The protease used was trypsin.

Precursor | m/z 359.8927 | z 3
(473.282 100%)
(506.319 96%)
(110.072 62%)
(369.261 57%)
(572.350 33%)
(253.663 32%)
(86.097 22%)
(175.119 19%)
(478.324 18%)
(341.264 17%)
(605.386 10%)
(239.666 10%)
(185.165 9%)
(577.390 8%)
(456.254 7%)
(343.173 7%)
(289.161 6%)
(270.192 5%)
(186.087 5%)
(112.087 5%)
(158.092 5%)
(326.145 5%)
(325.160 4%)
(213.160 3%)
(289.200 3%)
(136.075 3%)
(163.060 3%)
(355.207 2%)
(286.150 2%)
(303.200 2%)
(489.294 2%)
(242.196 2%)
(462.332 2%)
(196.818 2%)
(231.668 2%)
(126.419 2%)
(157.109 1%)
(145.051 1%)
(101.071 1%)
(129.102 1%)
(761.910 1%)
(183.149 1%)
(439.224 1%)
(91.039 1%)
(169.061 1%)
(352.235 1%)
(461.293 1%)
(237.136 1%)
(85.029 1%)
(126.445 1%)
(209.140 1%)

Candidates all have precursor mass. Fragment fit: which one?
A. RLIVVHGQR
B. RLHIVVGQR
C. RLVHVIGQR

Candidate C: RLVHVIGQR.

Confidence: confident
Ion assignments: 86.097 L/I immonium, 101.071 Q immonium, 110.072 H immonium, 112.087 R-NH3 immonium, 157.109 y1-H2O, 158.092 y1-NH3, 175.119 y1, 185.165 internal LV-CO, 186.087 internal GQ, 209.140 internal VH-CO, 213.160 internal LV, 237.136 internal VH, 242.196 a2, 253.663 b4^2+, 270.192 b2, 286.150 y2-NH3, 303.200 b5^2+, 341.264 a3, 343.173 y3-NH3, 352.235 b3-NH3, 355.207 y6^2+, 369.261 b3, 456.254 y4-NH3, 473.282 y4, 478.324 a4, 489.294 b4-NH3, 506.319 b4, 572.350 y5, 577.390 a5, 605.386 b5